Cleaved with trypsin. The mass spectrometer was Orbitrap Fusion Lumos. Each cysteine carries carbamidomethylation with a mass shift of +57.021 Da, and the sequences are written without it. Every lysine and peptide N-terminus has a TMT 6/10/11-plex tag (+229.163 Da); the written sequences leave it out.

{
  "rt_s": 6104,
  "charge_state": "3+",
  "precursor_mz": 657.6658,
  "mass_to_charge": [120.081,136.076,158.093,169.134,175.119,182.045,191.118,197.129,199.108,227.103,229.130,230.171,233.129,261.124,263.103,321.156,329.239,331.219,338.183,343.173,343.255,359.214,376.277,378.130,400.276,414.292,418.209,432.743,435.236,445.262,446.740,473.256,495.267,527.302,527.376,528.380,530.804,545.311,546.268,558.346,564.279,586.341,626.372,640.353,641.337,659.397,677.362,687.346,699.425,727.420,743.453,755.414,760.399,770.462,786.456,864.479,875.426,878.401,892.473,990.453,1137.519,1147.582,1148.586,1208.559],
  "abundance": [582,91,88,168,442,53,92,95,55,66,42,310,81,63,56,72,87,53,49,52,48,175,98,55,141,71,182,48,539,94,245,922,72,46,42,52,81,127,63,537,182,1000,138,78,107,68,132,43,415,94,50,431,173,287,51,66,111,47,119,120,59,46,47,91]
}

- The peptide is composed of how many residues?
  Residue count: 14.

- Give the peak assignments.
  175.12 y1+ +R | 338.18 y2+ +Y | 435.24 y3+ +P | 564.28 y4+ +E | 677.36 y5+ +I | 359.21 b1+ +E | 473.26 b2+ +N | 586.34 b3+ +I | 699.43 b4+ +I | 770.46 b5+ +A | 1147.58 b8+ +FDD | 158.09 y1-NH3+ | 321.16 y2-NH3+ | 418.21 y3-NH3+ | 546.27 y4-H2O+ | 760.40 y6-CH4SO+ | 875.43 y7-CH4SO+ | 990.45 y8-CH4SO+ | 1137.52 y9-CH4SO+ | 1208.56 y10-CH4SO+ | 331.22 a1+ | 445.26 a2+ | 558.35 a3+ | 199.11 internal EP-CO | 227.10 internal EP | 233.13 internal PY-CO | 261.12 internal PY | 263.10 internal FD | 378.13 internal FDD | 120.08 F immonium | 136.08 Y immonium | 230.17 whole tag | 1148.59 b8+ iso1

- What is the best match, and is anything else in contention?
  ENIIAFDDM[Oxidation]IEPYR (0.99)